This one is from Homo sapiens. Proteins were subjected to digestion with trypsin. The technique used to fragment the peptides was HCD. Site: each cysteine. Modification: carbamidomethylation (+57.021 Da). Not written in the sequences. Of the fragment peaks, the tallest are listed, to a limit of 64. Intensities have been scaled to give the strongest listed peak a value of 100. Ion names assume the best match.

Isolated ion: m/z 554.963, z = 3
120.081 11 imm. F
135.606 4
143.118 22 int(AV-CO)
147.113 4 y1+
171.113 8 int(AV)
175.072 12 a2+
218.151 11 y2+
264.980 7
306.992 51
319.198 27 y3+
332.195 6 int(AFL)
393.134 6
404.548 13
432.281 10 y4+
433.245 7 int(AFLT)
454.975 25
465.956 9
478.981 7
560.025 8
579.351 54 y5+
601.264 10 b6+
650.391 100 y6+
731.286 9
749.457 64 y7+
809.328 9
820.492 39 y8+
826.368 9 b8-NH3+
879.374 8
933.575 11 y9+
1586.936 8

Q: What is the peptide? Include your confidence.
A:
- DSNGNLELAVAFLTAK [near certain]